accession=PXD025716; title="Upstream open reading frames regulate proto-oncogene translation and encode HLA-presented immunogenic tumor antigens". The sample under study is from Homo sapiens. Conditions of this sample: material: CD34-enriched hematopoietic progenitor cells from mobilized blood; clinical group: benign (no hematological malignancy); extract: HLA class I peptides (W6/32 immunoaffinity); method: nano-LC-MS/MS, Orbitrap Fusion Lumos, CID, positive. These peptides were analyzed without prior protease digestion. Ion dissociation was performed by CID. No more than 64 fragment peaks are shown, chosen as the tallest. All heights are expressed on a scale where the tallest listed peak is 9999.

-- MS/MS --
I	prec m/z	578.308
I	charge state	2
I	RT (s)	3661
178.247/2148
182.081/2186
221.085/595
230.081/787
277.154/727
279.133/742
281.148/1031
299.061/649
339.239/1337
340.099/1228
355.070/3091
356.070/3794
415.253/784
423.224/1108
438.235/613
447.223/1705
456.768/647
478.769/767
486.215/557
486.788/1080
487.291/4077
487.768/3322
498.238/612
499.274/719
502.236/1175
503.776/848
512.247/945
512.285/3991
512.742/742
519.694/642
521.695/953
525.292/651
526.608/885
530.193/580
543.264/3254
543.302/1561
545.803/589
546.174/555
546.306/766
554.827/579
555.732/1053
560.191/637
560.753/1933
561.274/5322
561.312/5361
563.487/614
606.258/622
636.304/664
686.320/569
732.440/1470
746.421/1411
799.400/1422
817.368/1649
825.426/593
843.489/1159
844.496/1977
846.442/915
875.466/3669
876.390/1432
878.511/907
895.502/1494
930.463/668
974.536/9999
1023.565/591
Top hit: KPLPFYEVY
Estimated probability: 0.99
Other possibilities: none found
Calculated monoisotopic mass: 1154.6012 Da
Explained intensity: 28%
Bonds covered: 5 of 8
Source protein: E3 SUMO-protein ligase PIAS3 (PIAS3, Q9Y6X2)
Position in protein: 130-138
Measured neutral mass: 1154.601 Da
Residues whose order the peaks leave open: K1-P2, P4-Y6
Fragment annotation:
  182.081 y1
  281.148 y2
  339.239 b3
  438.235 b7++
  478.769 b8-H2O++
  487.768 b8++
  636.304 internal PFYEV
  746.421 b6
  817.368 y6
  875.466 b7
  930.463 y7
  974.536 b8